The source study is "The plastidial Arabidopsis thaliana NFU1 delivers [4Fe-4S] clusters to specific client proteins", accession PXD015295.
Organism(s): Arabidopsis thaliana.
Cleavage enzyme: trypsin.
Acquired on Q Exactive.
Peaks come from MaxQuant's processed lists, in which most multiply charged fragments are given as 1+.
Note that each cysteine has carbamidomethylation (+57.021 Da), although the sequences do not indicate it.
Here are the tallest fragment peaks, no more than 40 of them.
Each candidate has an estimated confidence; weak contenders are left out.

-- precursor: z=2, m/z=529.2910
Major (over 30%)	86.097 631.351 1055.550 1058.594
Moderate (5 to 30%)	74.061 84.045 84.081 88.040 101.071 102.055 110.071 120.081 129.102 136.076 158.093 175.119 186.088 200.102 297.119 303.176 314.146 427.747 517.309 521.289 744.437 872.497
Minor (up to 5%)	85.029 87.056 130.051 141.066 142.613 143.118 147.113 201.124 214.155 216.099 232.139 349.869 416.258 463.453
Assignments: imm L/I 86.097, y6 631.351, imm Q 101.071, y7 744.437, a2 158.093, b3 314.146, imm Q-NH3 84.045, y1 175.119, y5 517.309, y3 303.176, b2 186.088, imm T 74.061, b3-NH3 297.119, y8 872.497, y8-H2O++ 427.747, a1 87.056, y4 416.258, y2 232.139
Peptide: NAQINTLAGR
Estimated confidence: 99%
Chemical formula: C43H76N16O15
Monoisotopic mass: 1056.5676 Da
Precursor mass error: -0.1 ppm
Backbone bonds with an ion: 8 of 9
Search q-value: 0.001
Cleavage: one end was not made by the enzyme